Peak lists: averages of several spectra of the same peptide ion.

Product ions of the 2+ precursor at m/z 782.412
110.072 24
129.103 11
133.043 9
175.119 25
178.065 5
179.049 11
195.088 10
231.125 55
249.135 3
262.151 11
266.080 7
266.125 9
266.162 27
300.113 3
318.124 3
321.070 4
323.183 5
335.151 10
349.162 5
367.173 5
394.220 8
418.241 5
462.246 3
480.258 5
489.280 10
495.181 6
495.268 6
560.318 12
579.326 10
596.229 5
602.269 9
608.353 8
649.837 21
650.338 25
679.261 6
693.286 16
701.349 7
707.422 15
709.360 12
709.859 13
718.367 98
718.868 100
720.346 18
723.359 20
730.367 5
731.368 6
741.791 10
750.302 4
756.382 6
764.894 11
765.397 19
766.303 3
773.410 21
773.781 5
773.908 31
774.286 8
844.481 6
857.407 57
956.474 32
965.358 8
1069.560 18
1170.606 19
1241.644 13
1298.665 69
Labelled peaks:
110.072 Imm-H
133.043 Imm-C(cam)
175.119 y1
195.088 int. HG
249.135 b2-NH3
262.151 y2
266.125 int. HGA
266.162 b2
323.183 b3
367.173 int. HGAT
394.220 b4
418.241 y4
489.280 y5
495.268 b5
560.318 y6
608.353 b6
649.837 y13^2
650.338 y13^2 13C
707.422 b7
709.360 y14-H2O^2
709.859 y14-NH3^2
718.367 y14^2
718.868 y14^2 13C
720.346 y7
773.410 precursor-H2O^2
773.908 precursor-NH3^2
844.481 b8
857.407 y8
956.474 y9
1069.560 y10
1170.606 y11
1241.644 y12
1298.665 y13
Rank 1: KHGATLVHC(+57.02)AAGVSR
Confidence in the match: high, 99%
Modifications: carbamidomethylation on C9
Monoisotopic mass: 1562.8100 Da
From protein: Dual specificity protein phosphatase 14 (DUSP14, O95147)
Location: 103-117
Taxon: Homo sapiens
Residues whose order the peaks leave open: G12-V13

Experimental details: The sample derives from Homo sapiens. The peptide ions were fragmented by HCD.